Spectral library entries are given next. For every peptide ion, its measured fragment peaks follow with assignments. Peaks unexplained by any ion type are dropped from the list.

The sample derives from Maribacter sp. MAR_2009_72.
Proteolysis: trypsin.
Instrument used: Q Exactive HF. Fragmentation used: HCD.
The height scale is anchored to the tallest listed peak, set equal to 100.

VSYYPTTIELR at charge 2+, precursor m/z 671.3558
- 829.4772 (100.0) <y7>
- 136.0757 (80.3) <imm. Y>
- 332.1606 (33.6) <b3-H2O>
- 992.5404 (16.2) <y8>
- 299.1393 (16.0) <YY-CO internal>
- 415.2425 (15.5) <y7 2+>
- 350.1715 (8.7) <b3>
- 288.2033 (8.3) <y2>
- 732.4243 (8.0) <y6>
- 1155.6078 (7.6) <y9>
- 187.1081 (6.2) <b2>
- 175.1189 (5.8) <y1>
- 159.1130 (4.8) <a2>
- 1242.6412 (4.3) <y10>
- 251.1022 (4.2) <SY internal>
- 811.4689 (4.0) <y7-H2O>
- 223.1075 (3.5) <SY-CO internal>
- 327.1320 (3.4) <YY internal>
Estimated probability: 0.99